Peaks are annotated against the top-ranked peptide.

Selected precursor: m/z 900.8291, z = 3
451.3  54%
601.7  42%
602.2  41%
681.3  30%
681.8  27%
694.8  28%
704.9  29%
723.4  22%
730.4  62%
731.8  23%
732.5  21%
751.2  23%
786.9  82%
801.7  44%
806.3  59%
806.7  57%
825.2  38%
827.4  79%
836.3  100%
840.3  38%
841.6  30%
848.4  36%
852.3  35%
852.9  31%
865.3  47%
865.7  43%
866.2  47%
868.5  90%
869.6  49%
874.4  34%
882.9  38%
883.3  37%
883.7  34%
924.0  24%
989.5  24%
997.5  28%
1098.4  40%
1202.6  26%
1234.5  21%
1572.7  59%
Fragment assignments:
| m/z | ion |
|---|---|
| 868.5 | y7 |
| 997.5 | y8 +E |
| 1098.4 | y9 +T |
| 989.5 | b7 |
| 1202.6 | b9 +NV |
| 694.8 | b10(2+) +W |
| 801.7 | b12(2+) +DV |
| 852.3 | b13(2+) +T |
| 869.6 | y7 isotope |
What it could be:
- [+304.2071]-VLAGMNVNVWDVTEPIQELIR (90%)
Modifications: a TMTpro tag on the N-terminus
Formula: C115[13C]7H199N29[15N]2O35S
Theoretical neutral mass: 2699.4641 Da
Precursor error: +0.5 ppm
Share of listed intensity explained: 22%
Bond coverage: 6 of 20
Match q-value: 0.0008
Measured neutral mass: 2699.465 Da

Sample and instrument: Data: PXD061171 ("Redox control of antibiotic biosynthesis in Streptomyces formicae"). Derived from Streptomyces formicae. Sample conditions: material: whole-cell biomass; medium: SFM agar; time: 5 days growth. Digest: trypsin. Instrument: Orbitrap Eclipse; fragmentation: CID. MS2 resolution: low (0.5 m/z tolerance).